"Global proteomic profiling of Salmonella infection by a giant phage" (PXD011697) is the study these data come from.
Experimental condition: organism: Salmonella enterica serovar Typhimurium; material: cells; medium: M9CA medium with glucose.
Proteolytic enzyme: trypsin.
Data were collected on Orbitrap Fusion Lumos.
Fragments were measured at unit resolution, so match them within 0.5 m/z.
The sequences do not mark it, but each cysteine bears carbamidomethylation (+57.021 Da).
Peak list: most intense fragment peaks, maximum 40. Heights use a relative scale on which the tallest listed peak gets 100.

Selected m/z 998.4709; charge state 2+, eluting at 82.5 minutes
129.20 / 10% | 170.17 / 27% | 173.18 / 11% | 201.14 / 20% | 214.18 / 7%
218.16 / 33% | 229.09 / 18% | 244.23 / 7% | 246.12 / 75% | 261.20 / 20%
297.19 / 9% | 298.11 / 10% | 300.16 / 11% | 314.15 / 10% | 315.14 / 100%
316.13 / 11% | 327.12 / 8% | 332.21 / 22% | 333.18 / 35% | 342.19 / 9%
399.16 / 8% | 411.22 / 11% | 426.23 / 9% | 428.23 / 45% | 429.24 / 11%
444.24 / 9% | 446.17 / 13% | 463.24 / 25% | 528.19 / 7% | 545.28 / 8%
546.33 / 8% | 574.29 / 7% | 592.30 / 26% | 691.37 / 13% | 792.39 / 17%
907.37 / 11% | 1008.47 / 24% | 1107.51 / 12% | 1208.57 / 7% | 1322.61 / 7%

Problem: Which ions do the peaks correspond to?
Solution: 261.20 -> y2 +NK, 332.21 -> y3 +A, 463.24 -> y4 +M, 592.30 -> y5 +E, 691.37 -> y6 +V, 792.39 -> y7 +T, 907.37 -> y8 +D, 1008.47 -> y9 +T, 1107.51 -> y10 +V, 1208.57 -> y11 +T, 1322.61 -> y12 +N, 246.12 -> b2 +NM, 333.18 -> b3 +S, 446.17 -> b4 +I, 545.28 -> b5 +V, 129.20 -> y1-H2O, 244.23 -> y2-NH3, 314.15 -> y3-H2O, 574.29 -> y5-H2O, 229.09 -> b2-NH3, 315.14 -> b3-H2O, 428.23 -> b4-H2O, 528.19 -> b5-NH3, 218.16 -> a2

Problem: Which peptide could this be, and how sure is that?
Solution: NMSIVENTVTDTVEMANK
P(correct): 99%

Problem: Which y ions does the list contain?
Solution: y2, y3, y4, y5, y6, y7, y8, y9, y10, y11 and y12.

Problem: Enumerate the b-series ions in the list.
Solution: b2, b3, b4 and b5.

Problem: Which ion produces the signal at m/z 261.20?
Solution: The ion y2 gives the peak at m/z 261.20; it corresponds to the last 2 residues (NK), charge 1+.

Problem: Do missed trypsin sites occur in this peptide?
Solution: No.